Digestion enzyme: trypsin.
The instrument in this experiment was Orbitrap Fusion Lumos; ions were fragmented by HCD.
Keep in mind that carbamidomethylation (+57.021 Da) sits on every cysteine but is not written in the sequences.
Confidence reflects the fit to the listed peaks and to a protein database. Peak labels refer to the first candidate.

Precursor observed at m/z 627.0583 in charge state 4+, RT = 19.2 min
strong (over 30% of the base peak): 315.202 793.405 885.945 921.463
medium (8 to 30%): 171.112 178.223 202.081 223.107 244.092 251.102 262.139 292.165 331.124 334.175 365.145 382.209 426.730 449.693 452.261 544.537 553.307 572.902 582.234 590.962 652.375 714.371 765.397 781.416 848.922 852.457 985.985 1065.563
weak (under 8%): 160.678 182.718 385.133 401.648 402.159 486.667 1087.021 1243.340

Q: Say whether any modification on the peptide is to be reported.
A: None.

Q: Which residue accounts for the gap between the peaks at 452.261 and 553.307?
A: For a gap of 101.046, the match is threonine (T), with residue mass 101.048.

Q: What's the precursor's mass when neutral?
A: Subtract 1.00728 from the m/z and multiply the result by 4: 2504.204 Da.

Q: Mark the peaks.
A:
m/z 171.112: b2
m/z 202.081: internal-SN
m/z 223.107: internal-YS-CO
m/z 244.092: internal-NE
m/z 251.102: internal-YS
m/z 315.202: y3
m/z 331.124: internal-SNE
m/z 334.175: b3
m/z 365.145: internal-YSN
m/z 382.209: y7-H2O 2+
m/z 402.159: internal-SNEA
m/z 426.730: y8 2+
m/z 452.261: y4
m/z 553.307: y5
m/z 590.962: y19 3+
m/z 652.375: y6
m/z 714.371: y15 2+
m/z 781.416: y7
m/z 793.405: y17 2+
m/z 848.922: y18-NH3 2+
m/z 852.457: y8
m/z 885.945: y19 2+
m/z 921.463: y20 2+
m/z 985.985: y21 2+
m/z 1065.563: y11

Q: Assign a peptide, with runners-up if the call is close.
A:
#1 GIYSNEAGQGTGPHAAAAAEVTHPAK, 0.99